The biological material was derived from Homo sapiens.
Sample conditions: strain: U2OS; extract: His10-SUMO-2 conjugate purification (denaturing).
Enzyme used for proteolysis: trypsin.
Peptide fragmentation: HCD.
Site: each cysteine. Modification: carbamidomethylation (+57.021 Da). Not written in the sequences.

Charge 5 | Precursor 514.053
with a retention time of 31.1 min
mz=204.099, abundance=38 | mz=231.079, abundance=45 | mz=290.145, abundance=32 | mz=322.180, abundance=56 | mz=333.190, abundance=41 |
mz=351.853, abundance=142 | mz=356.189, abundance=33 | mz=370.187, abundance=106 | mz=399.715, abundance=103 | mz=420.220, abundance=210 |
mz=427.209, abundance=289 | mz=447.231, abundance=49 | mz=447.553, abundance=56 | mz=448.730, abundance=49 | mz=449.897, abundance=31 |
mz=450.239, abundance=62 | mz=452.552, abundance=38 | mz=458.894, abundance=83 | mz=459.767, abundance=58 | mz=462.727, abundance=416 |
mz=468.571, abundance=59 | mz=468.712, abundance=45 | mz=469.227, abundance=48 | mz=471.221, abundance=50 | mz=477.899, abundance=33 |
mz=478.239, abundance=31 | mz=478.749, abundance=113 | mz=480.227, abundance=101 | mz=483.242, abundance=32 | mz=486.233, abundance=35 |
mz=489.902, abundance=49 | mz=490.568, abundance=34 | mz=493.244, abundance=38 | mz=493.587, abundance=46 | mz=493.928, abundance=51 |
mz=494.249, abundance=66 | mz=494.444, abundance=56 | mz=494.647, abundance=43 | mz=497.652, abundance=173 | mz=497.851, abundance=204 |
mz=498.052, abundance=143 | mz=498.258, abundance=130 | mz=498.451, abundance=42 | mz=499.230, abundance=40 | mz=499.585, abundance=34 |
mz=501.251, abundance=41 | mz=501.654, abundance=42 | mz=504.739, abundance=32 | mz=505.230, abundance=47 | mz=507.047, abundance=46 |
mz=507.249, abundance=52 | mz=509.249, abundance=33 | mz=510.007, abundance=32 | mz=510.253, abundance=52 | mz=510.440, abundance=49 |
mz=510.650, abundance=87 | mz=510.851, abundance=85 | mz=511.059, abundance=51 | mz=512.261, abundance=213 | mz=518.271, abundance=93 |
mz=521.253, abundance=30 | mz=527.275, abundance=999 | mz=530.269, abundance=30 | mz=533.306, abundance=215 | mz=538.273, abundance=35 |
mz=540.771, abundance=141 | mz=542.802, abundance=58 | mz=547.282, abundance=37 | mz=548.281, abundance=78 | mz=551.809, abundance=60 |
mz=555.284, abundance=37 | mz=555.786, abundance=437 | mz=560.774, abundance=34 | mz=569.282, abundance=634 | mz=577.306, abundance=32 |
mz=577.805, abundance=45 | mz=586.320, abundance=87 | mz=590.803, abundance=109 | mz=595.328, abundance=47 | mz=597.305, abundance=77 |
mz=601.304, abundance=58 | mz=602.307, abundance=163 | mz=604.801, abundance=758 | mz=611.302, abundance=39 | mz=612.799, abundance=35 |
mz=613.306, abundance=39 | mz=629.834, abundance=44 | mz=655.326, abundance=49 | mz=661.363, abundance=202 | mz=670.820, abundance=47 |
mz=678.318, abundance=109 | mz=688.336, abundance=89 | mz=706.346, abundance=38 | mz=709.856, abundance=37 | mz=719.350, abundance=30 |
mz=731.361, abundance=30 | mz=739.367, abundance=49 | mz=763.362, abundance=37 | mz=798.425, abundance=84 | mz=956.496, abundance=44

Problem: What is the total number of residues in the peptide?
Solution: It has 25 residues.

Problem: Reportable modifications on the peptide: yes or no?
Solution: Modified: yes (oxidation on M13).

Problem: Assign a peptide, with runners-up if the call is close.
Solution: RNISMHNAVGGAM[Oxidation]TGPGTHQLSSAR, very strong, 99%

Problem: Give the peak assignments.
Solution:
333.190 y3
420.220 y4
533.306 y5
661.363 y6
798.425 y7
399.715 y7²⁺
450.239 y8²⁺
956.496 y9
478.749 y9²⁺
527.275 y10²⁺
351.853 y10³⁺
555.786 y11²⁺
602.307 b5
739.367 b6
370.187 b6²⁺
427.209 b7²⁺
462.727 b8²⁺
512.261 b9²⁺
540.771 b10²⁺
569.282 b11²⁺
604.801 b12²⁺
678.318 b13²⁺
452.552 b13³⁺
486.233 b14³⁺
322.180 y6-H2O²⁺
518.271 y10-H2O²⁺
597.305 y12-H2O²⁺
670.820 y13-H2O²⁺
706.346 y14-H2O²⁺
763.362 y16-H2O²⁺
560.774 b11-NH3²⁺
501.251 precursor-CH4SO⁵⁺
510.650 precursor-NH3⁵⁺
510.851 precursor-NH3⁵⁺ M+1

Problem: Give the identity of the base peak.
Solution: The annotation at m/z 527.275 is y10²⁺, which stands for the last 10 residues (PGTHQLSSAR), charge 2+.